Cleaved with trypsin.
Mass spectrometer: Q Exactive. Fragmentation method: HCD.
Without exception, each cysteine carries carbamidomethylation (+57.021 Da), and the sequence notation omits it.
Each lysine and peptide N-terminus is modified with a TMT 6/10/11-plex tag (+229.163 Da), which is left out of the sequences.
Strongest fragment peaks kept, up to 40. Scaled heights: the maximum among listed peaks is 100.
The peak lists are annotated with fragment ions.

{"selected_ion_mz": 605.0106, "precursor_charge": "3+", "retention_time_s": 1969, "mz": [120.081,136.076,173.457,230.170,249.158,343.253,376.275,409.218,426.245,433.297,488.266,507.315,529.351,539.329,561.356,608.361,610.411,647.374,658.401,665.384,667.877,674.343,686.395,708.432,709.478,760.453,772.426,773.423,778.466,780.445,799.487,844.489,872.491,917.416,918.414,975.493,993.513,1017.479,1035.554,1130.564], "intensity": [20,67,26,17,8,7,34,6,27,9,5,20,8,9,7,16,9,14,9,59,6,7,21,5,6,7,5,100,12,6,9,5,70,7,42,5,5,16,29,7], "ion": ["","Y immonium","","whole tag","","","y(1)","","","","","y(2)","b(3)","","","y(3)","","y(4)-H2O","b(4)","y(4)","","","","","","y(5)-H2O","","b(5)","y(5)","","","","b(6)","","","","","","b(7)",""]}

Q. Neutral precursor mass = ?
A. 1812.010 Da, from (m/z − 1.00728) × 3.

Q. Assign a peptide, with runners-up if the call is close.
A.
1. VSLEDVYLGTMK, 99%

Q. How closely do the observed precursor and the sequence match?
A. The deviation from the calculated m/z of 605.0109 is -0.5 ppm.

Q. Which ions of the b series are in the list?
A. b3, b4, b5, b6 and b7.

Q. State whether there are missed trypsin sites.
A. None.

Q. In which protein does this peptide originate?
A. Chaperone protein dnaJ 3 (ATJ3, Q94AW8), residues 127 to 138; the same sequence is also encoded elsewhere (other genes: 2).